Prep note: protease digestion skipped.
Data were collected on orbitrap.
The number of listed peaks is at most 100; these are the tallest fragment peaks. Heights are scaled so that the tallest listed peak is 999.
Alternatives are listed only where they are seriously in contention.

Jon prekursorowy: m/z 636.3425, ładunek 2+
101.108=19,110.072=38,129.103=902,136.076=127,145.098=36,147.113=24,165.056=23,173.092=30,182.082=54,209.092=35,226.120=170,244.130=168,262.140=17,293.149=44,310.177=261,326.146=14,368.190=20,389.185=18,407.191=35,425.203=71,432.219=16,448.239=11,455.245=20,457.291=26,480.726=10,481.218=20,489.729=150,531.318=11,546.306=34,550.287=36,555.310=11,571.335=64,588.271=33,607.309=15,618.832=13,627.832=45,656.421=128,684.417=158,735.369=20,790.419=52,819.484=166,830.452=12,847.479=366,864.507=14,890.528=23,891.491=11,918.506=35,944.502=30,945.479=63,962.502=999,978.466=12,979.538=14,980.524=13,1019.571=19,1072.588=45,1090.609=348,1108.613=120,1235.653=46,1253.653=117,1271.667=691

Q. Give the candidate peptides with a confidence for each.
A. ATKRNIYDKY (prob. 0.99)

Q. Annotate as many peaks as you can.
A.
ion	m/z
imm(K)	101.11
imm(Y)	136.08
a2	145.10
b2	173.09
y1	182.08
internal DK	244.13
y2-NH3	293.15
y2	310.18
y3-H2O	407.19
y3	425.20
b4	457.29
b5	571.34
y4	588.27
parent-NH3++	627.83
a6	656.42
b6	684.42
a7	819.48
b7-NH3	830.45
b7	847.48
b8-H2O	944.50
b8-NH3	945.48
b8	962.50
b9-H2O	1072.59
b9	1090.61

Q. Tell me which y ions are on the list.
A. y1, y2, y3 and y4.